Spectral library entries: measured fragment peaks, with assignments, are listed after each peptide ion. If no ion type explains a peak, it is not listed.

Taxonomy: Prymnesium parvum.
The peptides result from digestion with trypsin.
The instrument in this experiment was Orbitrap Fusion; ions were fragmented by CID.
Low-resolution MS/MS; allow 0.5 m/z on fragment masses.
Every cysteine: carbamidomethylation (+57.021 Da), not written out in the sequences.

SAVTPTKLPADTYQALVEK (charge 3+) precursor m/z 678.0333
258.13 (18) [b3]
276.27 (7) [y2]
341.14 (20) [b4-H2O]
359.18 (36) [b4]
375.28 (19) [y3]
470.27 (100) [y4-H2O]
471.20 (13) [y4-H2O M+1]
559.32 (18) [y5]
560.38 (8) [y5 M+1]
591.87 (11) [b12²⁺]
617.90 (16) [y11²⁺]
669.46 (21) [y6-H2O]
687.32 (23) [y6]
773.01 (13) [b15²⁺]
828.41 (20) [y15-H2O²⁺]
837.49 (85) [y15²⁺]
850.48 (13) [y7]
878.91 (19) [b17²⁺ or y16-H2O²⁺]
888.02 (49) [y16²⁺]
937.56 (10) [y17²⁺]
951.56 (10) [y8]
Confidence: 99%